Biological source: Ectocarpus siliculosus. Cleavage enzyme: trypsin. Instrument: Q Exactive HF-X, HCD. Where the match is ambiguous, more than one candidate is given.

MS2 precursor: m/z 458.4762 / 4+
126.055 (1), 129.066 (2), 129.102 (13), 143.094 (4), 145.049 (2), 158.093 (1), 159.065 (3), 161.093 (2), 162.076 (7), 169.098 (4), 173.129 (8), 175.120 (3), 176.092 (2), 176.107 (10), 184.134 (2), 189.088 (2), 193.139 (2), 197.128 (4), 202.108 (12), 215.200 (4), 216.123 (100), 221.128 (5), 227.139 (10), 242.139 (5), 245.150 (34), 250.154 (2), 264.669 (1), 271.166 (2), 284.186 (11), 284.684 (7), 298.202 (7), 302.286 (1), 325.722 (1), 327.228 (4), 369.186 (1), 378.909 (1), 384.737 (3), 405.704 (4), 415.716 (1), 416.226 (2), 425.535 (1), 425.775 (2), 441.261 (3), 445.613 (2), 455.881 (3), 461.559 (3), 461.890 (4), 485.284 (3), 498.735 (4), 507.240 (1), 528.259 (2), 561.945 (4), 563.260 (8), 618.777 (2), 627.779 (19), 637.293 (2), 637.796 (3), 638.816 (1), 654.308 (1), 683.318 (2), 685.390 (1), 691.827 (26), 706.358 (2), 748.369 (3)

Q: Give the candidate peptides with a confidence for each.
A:
- FTSIKEEADRFSAACR - 99%

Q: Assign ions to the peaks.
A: 158.093 is y1-NH3, 175.120 is y1, 221.128 is a2, 405.704 is y7^2+, 461.559 is y12^3+, 461.890 is y12^3+ 13C, 498.735 is y9^2+, 507.240 is y5, 528.259 is y14^3+, 561.945 is y15^3+, 563.260 is y10^2+, 618.777 is y11-H2O^2+, 627.779 is y11^2+, 654.308 is y6, 683.318 is y12-NH3^2+, 691.827 is y12^2+, 706.358 is b12^2+, 748.369 is y13^2+

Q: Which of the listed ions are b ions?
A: b12.

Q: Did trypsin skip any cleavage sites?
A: missed=2; after K5 and R10.

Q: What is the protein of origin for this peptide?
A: Adhesin domain-containing protein (Esi_0024_0144, D8LJ91), residues 31 to 46.